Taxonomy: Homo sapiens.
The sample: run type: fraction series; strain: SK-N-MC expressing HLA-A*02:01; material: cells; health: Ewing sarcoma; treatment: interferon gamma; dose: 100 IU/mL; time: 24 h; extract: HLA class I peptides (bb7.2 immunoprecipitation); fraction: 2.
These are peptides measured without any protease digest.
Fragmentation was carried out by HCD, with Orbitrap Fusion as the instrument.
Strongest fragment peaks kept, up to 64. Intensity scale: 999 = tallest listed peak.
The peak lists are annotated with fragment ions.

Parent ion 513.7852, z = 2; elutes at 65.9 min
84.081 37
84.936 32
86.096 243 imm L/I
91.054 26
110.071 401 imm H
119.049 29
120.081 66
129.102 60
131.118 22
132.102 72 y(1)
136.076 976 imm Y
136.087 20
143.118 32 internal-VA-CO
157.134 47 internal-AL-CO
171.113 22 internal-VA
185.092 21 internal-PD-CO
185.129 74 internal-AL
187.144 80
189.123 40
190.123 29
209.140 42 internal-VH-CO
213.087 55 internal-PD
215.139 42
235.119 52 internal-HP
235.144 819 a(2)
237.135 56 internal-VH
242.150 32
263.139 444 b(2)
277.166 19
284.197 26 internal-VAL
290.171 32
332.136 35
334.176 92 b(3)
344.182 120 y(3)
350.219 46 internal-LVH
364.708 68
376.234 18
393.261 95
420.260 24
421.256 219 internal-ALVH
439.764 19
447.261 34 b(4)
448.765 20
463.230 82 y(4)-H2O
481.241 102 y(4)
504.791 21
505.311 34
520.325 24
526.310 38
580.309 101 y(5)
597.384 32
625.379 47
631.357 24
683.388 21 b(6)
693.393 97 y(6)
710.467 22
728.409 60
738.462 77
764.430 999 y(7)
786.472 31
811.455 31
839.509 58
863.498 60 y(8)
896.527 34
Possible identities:
1. YVALVHPDL: 0.99
Modified residues: none; Elemental formula: C49H75N11O13; Bond coverage: 7 of 8; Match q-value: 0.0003; From protein: Eukaryotic translation initiation factor 6 (EIF6, P56537); Organism: Homo sapiens
Probable second peptide in the scan: RLQQVLTGL/2 at m/z 514.32, with y(2) = 189.123, y(3) = 290.171, b(4) = 526.310, b(5) = 625.379, b(6) = 738.462, b(7) = 839.509, b(8) = 896.527